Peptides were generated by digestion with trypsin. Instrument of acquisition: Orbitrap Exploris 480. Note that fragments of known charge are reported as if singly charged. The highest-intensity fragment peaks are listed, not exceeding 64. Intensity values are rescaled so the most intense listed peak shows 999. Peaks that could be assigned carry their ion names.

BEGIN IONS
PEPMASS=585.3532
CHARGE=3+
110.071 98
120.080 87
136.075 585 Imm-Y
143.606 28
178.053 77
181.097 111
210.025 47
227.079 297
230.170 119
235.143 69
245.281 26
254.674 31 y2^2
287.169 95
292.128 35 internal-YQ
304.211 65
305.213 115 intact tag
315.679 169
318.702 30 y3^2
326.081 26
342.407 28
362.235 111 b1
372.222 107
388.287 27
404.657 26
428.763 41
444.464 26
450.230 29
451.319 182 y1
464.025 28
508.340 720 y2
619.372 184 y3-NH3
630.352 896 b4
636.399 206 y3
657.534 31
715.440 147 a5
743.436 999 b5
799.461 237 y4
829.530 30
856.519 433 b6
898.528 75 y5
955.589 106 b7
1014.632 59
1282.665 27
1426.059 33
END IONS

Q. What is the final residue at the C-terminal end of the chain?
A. Lysine, written K.

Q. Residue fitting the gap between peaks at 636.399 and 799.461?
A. They sit 163.062 apart, and that matches tyrosine (Y) (residue mass 163.063).

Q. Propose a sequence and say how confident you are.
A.
* [TMTpro]-GPNGLLVYQGK[TMTpro], 99%

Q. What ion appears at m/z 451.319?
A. That's y1 at m/z 451.319, in other words the last residue (K), charge 1+.

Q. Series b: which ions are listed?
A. b1, b4, b5, b6 and b7.

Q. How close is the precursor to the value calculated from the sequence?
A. Error -0.3 ppm vs. calculated m/z 585.3534.

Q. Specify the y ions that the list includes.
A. y1, y2, y3, y4 and y5.